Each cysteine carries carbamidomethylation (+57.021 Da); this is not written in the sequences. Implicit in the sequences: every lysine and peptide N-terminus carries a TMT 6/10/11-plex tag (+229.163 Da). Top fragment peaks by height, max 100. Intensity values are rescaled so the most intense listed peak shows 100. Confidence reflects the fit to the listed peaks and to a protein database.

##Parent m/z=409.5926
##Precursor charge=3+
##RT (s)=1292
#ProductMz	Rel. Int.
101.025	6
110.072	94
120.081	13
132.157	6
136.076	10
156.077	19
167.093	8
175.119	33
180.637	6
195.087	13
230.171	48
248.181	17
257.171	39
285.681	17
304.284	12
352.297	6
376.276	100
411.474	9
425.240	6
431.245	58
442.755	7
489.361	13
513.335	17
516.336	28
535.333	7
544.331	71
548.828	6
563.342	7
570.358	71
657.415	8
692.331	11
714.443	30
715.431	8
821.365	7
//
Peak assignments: 376.28 [y1], 513.34 [y2], 257.17 [y2^2+], 570.36 [y3], 285.68 [y3^2+], 431.25 [b2], 544.33 [b3], 657.42 [b4], 714.44 [b5], 516.34 [a3], 167.09 [int GH-28], 195.09 [int GH], 110.07 [immonium H], 230.17 [intact tag]
Rank 1: SNLLGHK - 95%
Modifications: only the fixed ones; Theoretical neutral mass: 1225.7549 Da; Mass error: +0.9 ppm; Intensity explained: 74%; Backbone bonds with an ion: 5 of 6; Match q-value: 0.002; Species: Rattus norvegicus; Observed mass: 1225.756 Da; Stretches of unproven order: S1-N2

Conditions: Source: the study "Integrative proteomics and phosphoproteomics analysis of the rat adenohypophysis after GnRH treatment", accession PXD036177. Sample: Rattus norvegicus. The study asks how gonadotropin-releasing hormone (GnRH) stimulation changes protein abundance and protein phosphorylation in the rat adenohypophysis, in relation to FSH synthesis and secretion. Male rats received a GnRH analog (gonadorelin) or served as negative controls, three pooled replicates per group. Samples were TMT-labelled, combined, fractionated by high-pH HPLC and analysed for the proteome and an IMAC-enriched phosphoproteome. Conditions of this sample: material: adenohypophysis; multiplexed conditions: negative control and GnRH (gonadorelin) treated. Digestion: trypsin. Fragment spectra were generated by HCD and measured on Q Exactive HF.